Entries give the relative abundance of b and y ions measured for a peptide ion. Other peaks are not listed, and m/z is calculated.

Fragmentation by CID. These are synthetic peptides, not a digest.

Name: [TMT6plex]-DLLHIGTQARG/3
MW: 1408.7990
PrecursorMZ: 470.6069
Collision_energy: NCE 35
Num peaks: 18
303.178 30 y(3)+
345.197 80 b(1)+
351.698 50 y(7)++
354.716 999 b(4)++
411.258 300 b(5)++
420.228 110 y(8)++
431.236 50 y(4)+
439.768 120 b(6)++
458.281 110 b(2)+
490.292 20 b(7)++
532.284 120 y(5)+
533.312 90 y(10)++
554.322 30 b(8)++
571.365 749 b(3)+
589.305 959 y(6)+
589.840 290 b(9)++
702.389 390 y(7)+
708.424 230 b(4)+

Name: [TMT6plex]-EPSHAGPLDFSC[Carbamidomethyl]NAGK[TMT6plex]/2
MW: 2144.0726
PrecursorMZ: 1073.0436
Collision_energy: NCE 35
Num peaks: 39
359.213 130 b(1)+
376.276 60 y(1)+
433.297 60 y(2)+
504.334 70 y(3)+
543.298 80 b(3)+
567.293 20 b(9)++
618.377 80 y(4)+
620.813 10 y(9)++
669.340 10 y(10)++
680.357 240 b(4)+
697.850 20 y(11)++
733.369 40 y(12)++
751.394 250 b(5)+
778.408 60 y(5)+
801.898 100 y(13)++
808.415 130 b(6)+
821.380 10 b(13)++
845.414 20 y(14)++
856.899 30 b(14)++
865.440 160 y(6)+
885.409 140 b(15)++
893.941 999 y(15)++
905.468 20 b(7)+
1012.508 819 y(7)+
1018.552 110 b(8)+
1127.535 180 y(8)+
1133.579 699 b(9)+
1280.647 60 b(10)+
1337.672 250 y(10)+
1367.679 20 b(11)+
1394.694 589 y(11)+
1465.731 300 y(12)+
1527.710 20 b(12)+
1602.790 60 y(13)+
1641.753 30 b(13)+
1689.822 10 y(14)+
1712.790 40 b(14)+
1769.811 80 b(15)+
1786.874 250 y(15)+

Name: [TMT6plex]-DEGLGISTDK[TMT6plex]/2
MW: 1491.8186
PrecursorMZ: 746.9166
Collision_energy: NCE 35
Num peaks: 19
345.197 330 b(1)+
376.276 929 y(1)+
474.240 320 b(2)+
491.303 90 y(2)+
531.261 210 b(3)+
574.822 10 y(9)++
592.350 130 y(3)+
644.345 330 b(4)+
679.382 559 y(4)+
701.367 370 b(5)+
792.466 120 y(5)+
814.451 410 b(6)+
849.488 490 y(6)+
901.483 110 b(7)+
962.572 90 y(7)+
1002.531 50 b(8)+
1019.593 410 y(8)+
1117.557 999 b(9)+
1148.636 230 y(9)+

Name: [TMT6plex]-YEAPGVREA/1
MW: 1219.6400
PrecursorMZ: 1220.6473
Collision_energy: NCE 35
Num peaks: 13
393.234 60 b(1)+
474.267 10 y(4)+
522.276 290 b(2)+
531.289 20 y(5)+
593.313 360 b(3)+
628.341 250 y(6)+
690.366 30 b(4)+
699.378 999 y(7)+
747.387 100 b(5)+
828.421 60 y(8)+
846.456 170 b(6)+
1002.557 220 b(7)+
1131.600 250 b(8)+

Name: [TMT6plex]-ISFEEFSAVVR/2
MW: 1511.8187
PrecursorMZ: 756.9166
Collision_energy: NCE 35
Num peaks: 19
274.187 10 y(2)+
343.254 270 b(1)+
373.256 30 y(3)+
430.286 170 b(2)+
444.293 30 y(4)+
531.325 70 y(5)+
577.355 130 b(3)+
678.393 599 y(6)+
706.397 420 b(4)+
807.436 480 y(7)+
835.440 569 b(5)+
936.479 170 y(8)+
982.508 110 b(6)+
1069.540 100 b(7)+
1083.547 240 y(9)+
1140.578 250 b(8)+
1170.579 999 y(10)+
1239.646 280 b(9)+
1338.714 220 b(10)+

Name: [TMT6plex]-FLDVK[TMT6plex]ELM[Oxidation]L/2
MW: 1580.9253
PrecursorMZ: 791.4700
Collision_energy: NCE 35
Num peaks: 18
377.239 120 b(1)+
489.299 60 y(6)++
490.323 110 b(2)+
531.342 150 b(5)++
546.812 170 y(7)++
595.863 549 b(6)++
603.354 20 y(8)++
605.350 999 b(3)+
652.405 969 b(7)++
704.418 90 b(4)+
725.923 480 b(8)++
878.522 80 y(5)+
977.590 569 y(6)+
1061.676 40 b(5)+
1092.617 80 y(7)+
1190.719 30 b(6)+
1205.701 80 y(8)+
1303.803 30 b(7)+

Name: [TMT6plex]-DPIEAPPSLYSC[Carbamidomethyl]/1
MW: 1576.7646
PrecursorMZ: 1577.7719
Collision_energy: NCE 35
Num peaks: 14
555.334 90 b(3)+
629.260 20 y(5)+
684.377 509 b(4)+
726.313 40 y(6)+
755.414 759 b(5)+
823.365 999 y(7)+
852.466 90 b(6)+
894.403 100 y(8)+
1023.445 10 y(9)+
1036.551 70 b(8)+
1149.635 170 b(9)+
1233.582 260 y(11)+
1312.699 210 b(10)+
1399.731 140 b(11)+

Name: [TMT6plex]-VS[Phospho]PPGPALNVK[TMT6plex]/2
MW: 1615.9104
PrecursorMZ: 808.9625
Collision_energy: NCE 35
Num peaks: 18
329.239 50 b(1)+
376.276 60 y(1)+
475.344 20 y(2)+
496.237 150 b(2)+
561.348 50 y(9)++
589.387 30 y(3)+
644.847 60 y(10)++
702.471 30 y(4)+
747.364 20 b(5)+
773.508 10 y(5)+
870.561 30 y(6)+
927.582 100 y(7)+
1024.635 50 y(8)+
1028.538 10 b(8)+
1121.688 999 y(9)+
1142.581 10 b(9)+
1241.649 30 b(10)+
1288.686 20 y(10)+

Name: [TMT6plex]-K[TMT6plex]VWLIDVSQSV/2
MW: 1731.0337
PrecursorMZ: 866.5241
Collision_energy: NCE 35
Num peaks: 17
420.209 10 y(4)+
549.876 140 b(5)++
587.428 60 b(1)+
607.389 999 b(6)++
656.923 470 b(7)++
686.497 80 b(2)+
700.439 180 b(8)++
747.388 10 y(7)+
764.469 480 b(9)++
807.985 509 b(10)++
872.576 30 b(3)+
985.660 80 b(4)+
1046.552 20 y(9)+
1098.744 140 b(5)+
1213.771 100 b(6)+
1312.839 110 b(7)+
1399.871 50 b(8)+

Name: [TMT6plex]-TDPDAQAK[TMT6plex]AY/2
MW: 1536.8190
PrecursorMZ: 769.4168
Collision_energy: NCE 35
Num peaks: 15
446.245 659 b(2)+
543.298 40 b(3)+
546.798 10 y(8)++
610.376 150 y(3)+
643.361 450 b(8)++
658.325 999 b(4)+
678.880 380 b(9)++
681.413 180 y(4)+
729.362 80 b(5)+
809.472 80 y(5)+
857.420 140 b(6)+
880.509 919 y(6)+
928.457 100 b(7)+
995.536 40 y(7)+
1092.589 789 y(8)+

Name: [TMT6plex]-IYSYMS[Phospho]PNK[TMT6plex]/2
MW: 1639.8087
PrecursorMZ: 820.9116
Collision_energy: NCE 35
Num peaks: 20
343.254 160 b(1)+
376.276 569 y(1)+
377.689 230 y(4)++
443.209 20 y(5)++
490.319 70 y(2)+
506.318 190 b(2)+
524.740 10 y(6)++
568.256 50 y(7)++
587.371 999 y(3)+
593.350 270 b(3)+
754.370 140 y(4)+
756.413 659 b(4)+
885.410 60 y(5)+
887.453 140 b(5)+
1048.474 200 y(6)+
1054.452 20 b(6)+
1135.506 70 y(7)+
1151.505 20 b(7)+
1265.547 220 b(8)+
1298.569 60 y(8)+

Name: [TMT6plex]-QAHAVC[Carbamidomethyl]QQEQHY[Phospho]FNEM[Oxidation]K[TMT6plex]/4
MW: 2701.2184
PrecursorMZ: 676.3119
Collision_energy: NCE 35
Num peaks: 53
262.159 30 y(2)++
283.666 220 b(3)++
319.185 200 b(4)++
326.681 30 y(3)++
358.229 50 b(1)+
368.719 170 b(5)++
376.276 210 y(1)+
383.702 30 y(4)++
429.266 100 b(2)+
431.856 10 y(7)+++
448.734 110 b(6)++
457.236 30 y(5)++
474.542 20 y(8)+++
512.763 140 b(7)++
516.251 150 b(11)+++
523.311 170 y(2)+
560.243 20 y(10)+++
566.325 190 b(3)+
576.793 170 b(8)++
578.751 30 y(6)++
597.261 629 b(12)+++
602.929 40 y(11)+++
637.362 420 b(4)+
641.314 290 b(9)++
646.284 260 b(13)+++
647.280 90 y(7)++
652.354 679 y(3)+
656.272 999 y(12)+++
684.298 80 b(14)+++
689.295 10 y(13)+++
705.343 120 b(10)++
711.310 20 y(8)++
712.974 40 y(14)+++
727.312 460 b(15)+++
736.430 110 b(5)+
758.661 30 y(15)+++
766.397 190 y(4)+
773.873 60 b(11)++
775.831 180 y(9)++
782.340 20 y(16)+++
839.860 50 y(10)++
895.388 190 b(12)++
896.461 120 b(6)+
903.890 120 y(11)++
913.465 80 y(5)+
968.922 150 b(13)++
983.905 140 y(12)++
1024.520 40 b(7)+
1025.943 120 b(14)++
1033.439 110 y(13)++
1068.958 40 y(14)++
1090.465 50 b(15)++
1156.495 20 y(6)+